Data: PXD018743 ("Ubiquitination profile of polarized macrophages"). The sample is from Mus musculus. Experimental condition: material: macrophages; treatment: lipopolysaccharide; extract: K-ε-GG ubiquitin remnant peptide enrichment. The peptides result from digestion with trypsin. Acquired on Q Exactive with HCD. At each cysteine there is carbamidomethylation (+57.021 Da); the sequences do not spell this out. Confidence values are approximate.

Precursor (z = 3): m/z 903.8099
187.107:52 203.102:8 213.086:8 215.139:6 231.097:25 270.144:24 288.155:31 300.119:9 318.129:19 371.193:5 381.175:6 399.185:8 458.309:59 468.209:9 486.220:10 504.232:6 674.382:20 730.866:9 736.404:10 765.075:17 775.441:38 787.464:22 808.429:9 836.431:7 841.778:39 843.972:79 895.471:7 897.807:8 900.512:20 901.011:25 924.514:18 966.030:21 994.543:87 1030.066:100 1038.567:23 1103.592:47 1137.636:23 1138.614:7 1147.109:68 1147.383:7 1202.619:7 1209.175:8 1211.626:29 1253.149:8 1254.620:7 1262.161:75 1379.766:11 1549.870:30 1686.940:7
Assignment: SVTESFAGMIHGLK[+114.0429]VNHLTDGIIR
Confidence: confident
Modified residues: a diglycine remnant of ubiquitin on K14; Calculated monoisotopic mass: 2708.4068 Da; Share of listed intensity explained: 92%; Backbone bonds with an ion: 18 of 23; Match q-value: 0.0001; Species: Mus musculus; Stretches of unproven order: S1-V2, G12-L13, T19-D20, G21-I22, I23-R24
Annotation: 458.309 (y4), 674.382 (y6), 787.464 (y7), 924.514 (y8), 1038.567 (y9), 1137.636 (y10), 1379.766 (y11), 1549.870 (y13), 775.441 (y13(2+)), 1686.940 (y14), 843.972 (y14(2+)), 900.512 (y15(2+)), 966.030 (y16(2+)), 994.543 (y17(2+)), 1030.066 (y18(2+)), 1103.592 (y19(2+)), 1147.109 (y20(2+)), 1262.161 (y22(2+)), 841.778 (y22(3+)), 187.107 (b2), 288.155 (b3), 504.232 (b5), 836.431 (b15(2+)), 1211.626 (b22(2+)), 1138.614 (y20-NH3(2+)), 1253.149 (y22-H2O(2+)), 270.144 (b3-H2O), 399.185 (b4-H2O), 486.220 (b5-H2O), 1202.619 (b22-H2O(2+)), 897.807 (precursor-H2O(3+)), 203.102 (internal-TE-CO), 213.086 (internal-TE-H2O), 215.139 (internal-LT), 231.097 (internal-TE), 300.119 (internal-TES-H2O), 318.129 (internal-TES), 901.011 (y15(2+)+i)